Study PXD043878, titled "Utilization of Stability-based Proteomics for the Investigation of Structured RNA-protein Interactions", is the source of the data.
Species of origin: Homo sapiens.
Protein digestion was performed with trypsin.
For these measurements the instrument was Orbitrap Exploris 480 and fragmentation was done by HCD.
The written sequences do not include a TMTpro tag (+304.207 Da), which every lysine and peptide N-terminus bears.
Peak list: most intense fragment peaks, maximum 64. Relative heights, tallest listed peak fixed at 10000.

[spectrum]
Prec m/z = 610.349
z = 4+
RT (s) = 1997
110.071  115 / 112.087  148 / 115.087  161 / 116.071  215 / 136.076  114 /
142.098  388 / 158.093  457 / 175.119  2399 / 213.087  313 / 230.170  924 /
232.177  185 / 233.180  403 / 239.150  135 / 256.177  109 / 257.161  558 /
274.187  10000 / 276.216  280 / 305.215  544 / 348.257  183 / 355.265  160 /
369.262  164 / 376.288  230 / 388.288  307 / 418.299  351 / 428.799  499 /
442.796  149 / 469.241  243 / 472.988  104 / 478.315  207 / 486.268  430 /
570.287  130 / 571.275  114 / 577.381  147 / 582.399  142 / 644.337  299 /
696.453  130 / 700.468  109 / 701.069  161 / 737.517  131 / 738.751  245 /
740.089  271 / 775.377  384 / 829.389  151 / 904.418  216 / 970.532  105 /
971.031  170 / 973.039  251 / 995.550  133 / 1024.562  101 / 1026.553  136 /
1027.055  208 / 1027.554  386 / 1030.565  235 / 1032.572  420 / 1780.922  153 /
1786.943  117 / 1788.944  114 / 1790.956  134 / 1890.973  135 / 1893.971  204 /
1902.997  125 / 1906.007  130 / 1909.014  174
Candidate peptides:
#1 KFAM[Oxidation]KEMGTPDVR | firm
Modifications: oxidation on M4 | Molecular formula: C89[13C]21H183N21[15N]6O29S2 | Calculated monoisotopic mass: 2437.3643 Da | Bonds covered: 9 of 12 | Observed mass: 2437.367 Da | Order not fixed by the main ion series: M4-K5, G8-T9, P10-D11
Fragment matches: [(175.119, "y1 +R"), (274.187, "y2 +V"), (486.268, "y4 +PD"), (644.337, "y6 +GT"), (775.377, "y7 +M"), (904.418, "y8 +E"), (737.517, "b1 +K"), (369.262, "b1++"), (442.796, "b2++ +F"), (478.315, "b3++ +A"), (158.093, "y1-NH3"), (256.177, "y2-H2O"), (257.161, "y2-NH3"), (469.241, "y4-NH3"), (570.287, "y5-NH3"), (213.087, "PD internal"), (112.087, "imm R-NH3"), (305.215, "tag ion")]